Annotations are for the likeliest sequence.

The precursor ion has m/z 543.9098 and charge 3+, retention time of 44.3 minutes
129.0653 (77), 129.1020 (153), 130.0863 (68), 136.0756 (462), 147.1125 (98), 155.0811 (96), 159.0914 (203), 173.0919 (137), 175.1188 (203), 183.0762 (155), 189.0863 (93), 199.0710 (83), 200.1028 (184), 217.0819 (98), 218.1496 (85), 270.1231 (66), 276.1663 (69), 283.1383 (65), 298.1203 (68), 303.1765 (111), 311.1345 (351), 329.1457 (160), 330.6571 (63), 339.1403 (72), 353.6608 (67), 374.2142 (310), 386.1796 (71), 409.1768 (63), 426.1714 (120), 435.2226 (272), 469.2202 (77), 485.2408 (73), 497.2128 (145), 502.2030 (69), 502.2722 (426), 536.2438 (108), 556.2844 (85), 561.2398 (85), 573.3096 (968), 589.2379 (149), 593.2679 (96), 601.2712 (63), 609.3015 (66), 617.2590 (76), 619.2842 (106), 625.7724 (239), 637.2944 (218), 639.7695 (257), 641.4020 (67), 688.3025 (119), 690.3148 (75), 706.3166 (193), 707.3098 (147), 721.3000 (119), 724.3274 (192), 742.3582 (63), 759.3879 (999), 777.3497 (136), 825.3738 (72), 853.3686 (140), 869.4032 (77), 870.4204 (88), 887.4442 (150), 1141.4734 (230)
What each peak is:
136.0756 imm. Y
339.1403 int SNH
353.6608 b(6)-H2O++
426.1714 int SSNH
497.2128 y(9)++
502.2030 int SNHY
536.2438 b(4)+
609.3015 a(5)+
619.2842 b(5)-H2O+
637.2944 b(5)+
639.7695 b(11)++
690.3148 y(6)+
706.3166 b(6)-H2O+
721.3000 b(12)++
724.3274 b(6)+
777.3497 y(7)+
825.3738 a(7)+
853.3686 b(7)+
1141.4734 b(10)+
Best candidate: YRDTTSESSNHYVA (confident)
Modifications: none
Explained intensity: 28%
Precursor neutral mass: 1628.708 Da
Residues whose order the peaks leave open: Y1-T4, S9-N10, V13-A14

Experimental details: The sample material stems from Arabidopsis thaliana. Seedlings grown 8 days in liquid medium, labelled 6 h with 100 µM biotin (optionally 1 h cycloheximide pre-treatment); streptavidin purification of biotinylated proteins, on-bead trypsin digestion; EASY-nLC 1000 with Q Exactive Plus. Conditions of this sample: material: seedlings; time: 8 days growth, 6 h biotin labelling; medium: liquid medium; extract: streptavidin-purified biotinylated proteins, on-bead trypsin digest. Cleavage enzyme: trypsin. Run on Q Exactive Plus.